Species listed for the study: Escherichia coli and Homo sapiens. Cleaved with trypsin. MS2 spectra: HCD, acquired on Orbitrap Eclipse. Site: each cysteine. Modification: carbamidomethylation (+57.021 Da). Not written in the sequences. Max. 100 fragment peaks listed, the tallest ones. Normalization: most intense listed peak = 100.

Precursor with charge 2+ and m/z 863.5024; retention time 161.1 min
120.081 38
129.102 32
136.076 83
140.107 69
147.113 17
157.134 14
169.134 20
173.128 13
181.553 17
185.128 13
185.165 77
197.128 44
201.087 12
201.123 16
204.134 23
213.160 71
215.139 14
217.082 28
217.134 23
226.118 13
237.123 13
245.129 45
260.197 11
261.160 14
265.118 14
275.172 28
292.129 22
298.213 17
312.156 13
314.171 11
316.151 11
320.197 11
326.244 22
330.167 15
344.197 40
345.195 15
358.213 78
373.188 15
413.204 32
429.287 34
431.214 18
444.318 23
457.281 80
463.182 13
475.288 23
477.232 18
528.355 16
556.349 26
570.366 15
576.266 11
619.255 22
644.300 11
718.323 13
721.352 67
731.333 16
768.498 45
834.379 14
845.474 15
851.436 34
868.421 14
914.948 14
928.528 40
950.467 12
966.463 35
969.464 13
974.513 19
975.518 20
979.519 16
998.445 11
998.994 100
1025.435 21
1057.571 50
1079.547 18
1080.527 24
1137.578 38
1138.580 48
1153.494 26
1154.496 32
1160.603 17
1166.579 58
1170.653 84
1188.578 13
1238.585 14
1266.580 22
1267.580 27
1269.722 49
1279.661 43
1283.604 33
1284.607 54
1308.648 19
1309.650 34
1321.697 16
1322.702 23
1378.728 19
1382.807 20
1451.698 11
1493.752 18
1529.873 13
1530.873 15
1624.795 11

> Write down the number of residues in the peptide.
14 amino acid residues.

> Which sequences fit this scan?
VPFLVLECPNLK(prop)LK
Reliability: probable

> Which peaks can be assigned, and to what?
1170.653	y9+
457.281	b4+
358.213	internal PFL
1057.571	y8+
1269.722	y10+
768.498	y6+
197.128	b2+
928.528	y7+
344.197	b3+
120.081	F immonium
429.287	a4+
129.102	y1-H2O+
556.349	b5+
444.318	y3+
326.244	internal LVL
1382.807	y11+
169.134	a2+
147.113	y1+
528.355	a5+
1530.873	y12+ M+1
570.366	internal PFLVL
1529.873	y12+
260.197	y2+